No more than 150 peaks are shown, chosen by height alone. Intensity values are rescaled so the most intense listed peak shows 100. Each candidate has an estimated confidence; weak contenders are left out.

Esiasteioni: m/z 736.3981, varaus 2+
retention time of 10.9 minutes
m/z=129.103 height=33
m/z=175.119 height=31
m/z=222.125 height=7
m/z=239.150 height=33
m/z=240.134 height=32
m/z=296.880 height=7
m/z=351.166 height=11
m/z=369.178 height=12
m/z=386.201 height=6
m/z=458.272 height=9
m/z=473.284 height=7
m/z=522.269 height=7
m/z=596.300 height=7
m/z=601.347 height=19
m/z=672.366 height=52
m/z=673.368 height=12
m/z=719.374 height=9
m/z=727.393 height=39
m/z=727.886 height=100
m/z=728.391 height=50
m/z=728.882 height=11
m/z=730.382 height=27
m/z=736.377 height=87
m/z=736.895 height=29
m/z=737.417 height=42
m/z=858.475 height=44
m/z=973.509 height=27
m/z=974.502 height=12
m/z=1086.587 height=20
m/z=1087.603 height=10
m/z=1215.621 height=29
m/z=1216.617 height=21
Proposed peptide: QKEIDKEQNALR
Est. probability: 99%
Not ruled out: none in contention
Mods: none | Elemental formula: C61H106N20O22 | Calculated mass: 1470.7791 Da | Precursor error: +1.8 ppm | Explained intensity: 66% | Backbone bonds with an ion: 9 of 11 | Order taken from the database: N9-L11
Explained peaks: [(175.119, "y1"), (239.150, "b2-H2O"), (240.134, "b2-NH3"), (369.178, "b3-NH3"), (386.201, "b3"), (473.284, "y4"), (596.300, "b5-H2O"), (601.347, "y5"), (672.366, "y11++"), (727.393, "prec-H2O++"), (727.886, "prec-NH3++"), (728.391, "prec-NH3++ M+1"), (730.382, "y6"), (858.475, "y7"), (973.509, "y8"), (1086.587, "y9"), (1215.621, "y10"), (1216.617, "y10 M+1")]

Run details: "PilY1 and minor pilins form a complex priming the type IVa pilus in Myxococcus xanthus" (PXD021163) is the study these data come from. Species sampled: Myxococcus xanthus DK 1622. Sample conditions: strain: DK1622 derivative. The digestion used trypsin. The instrument used was Q Exactive.